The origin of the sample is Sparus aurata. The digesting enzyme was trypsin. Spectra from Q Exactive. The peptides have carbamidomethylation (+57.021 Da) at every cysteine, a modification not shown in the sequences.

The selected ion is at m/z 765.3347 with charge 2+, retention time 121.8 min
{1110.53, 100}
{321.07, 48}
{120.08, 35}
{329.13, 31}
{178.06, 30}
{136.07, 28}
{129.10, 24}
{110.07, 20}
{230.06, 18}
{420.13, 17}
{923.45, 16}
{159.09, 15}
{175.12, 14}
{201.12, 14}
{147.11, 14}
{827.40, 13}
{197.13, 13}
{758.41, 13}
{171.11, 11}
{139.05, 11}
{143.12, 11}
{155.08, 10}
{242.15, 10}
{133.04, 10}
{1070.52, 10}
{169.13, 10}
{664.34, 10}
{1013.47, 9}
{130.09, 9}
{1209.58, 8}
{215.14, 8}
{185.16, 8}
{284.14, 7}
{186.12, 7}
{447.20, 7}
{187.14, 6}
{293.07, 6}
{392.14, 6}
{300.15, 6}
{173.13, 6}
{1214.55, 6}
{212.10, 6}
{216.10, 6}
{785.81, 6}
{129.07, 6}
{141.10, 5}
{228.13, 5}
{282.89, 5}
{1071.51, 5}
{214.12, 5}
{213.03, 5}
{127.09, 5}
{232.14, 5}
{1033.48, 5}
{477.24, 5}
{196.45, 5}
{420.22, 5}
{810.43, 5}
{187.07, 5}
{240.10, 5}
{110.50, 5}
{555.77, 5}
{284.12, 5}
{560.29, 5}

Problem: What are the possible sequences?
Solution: CCVPWYIMTSGR
Assignment confidence: 99%
Also possible: none

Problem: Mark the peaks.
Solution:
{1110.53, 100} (y9)
{321.07, 48} (b2)
{120.08, 35} (none)
{329.13, 31} (none)
{178.06, 30} (none)
{136.07, 28} (Y immonium)
{129.10, 24} (none)
{110.07, 20} (none)
{230.06, 18} (none)
{420.13, 17} (b3)
{923.45, 16} (none)
{159.09, 15} (W immonium)
{175.12, 14} (y1)
{201.12, 14} (none)
{147.11, 14} (none)
{827.40, 13} (y7)
{197.13, 13} (none)
{758.41, 13} (none)
{171.11, 11} (none)
{139.05, 11} (none)
{143.12, 11} (none)
{155.08, 10} (none)
{242.15, 10} (none)
{133.04, 10} (a1)
{1070.52, 10} (none)
{169.13, 10} (none)
{664.34, 10} (y6)
{1013.47, 9} (y8)
{130.09, 9} (none)
{1209.58, 8} (none)
{215.14, 8} (none)
{185.16, 8} (none)
{284.14, 7} (none)
{186.12, 7} (none)
{447.20, 7} (internal PWY)
{187.14, 6} (none)
{293.07, 6} (a2)
{392.14, 6} (a3)
{300.15, 6} (none)
{173.13, 6} (none)
{1214.55, 6} (none)
{212.10, 6} (none)
{216.10, 6} (none)
{785.81, 6} (none)
{129.07, 6} (none)
{141.10, 5} (none)
{228.13, 5} (none)
{282.89, 5} (none)
{1071.51, 5} (none)
{214.12, 5} (none)
{213.03, 5} (none)
{127.09, 5} (none)
{232.14, 5} (y2)
{1033.48, 5} (none)
{477.24, 5} (none)
{196.45, 5} (none)
{420.22, 5} (y4)
{810.43, 5} (none)
{187.07, 5} (none)
{240.10, 5} (none)
{110.50, 5} (none)
{555.77, 5} (y9²⁺)
{284.12, 5} (none)
{560.29, 5} (internal PWYI)

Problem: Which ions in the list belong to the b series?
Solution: b2 and b3.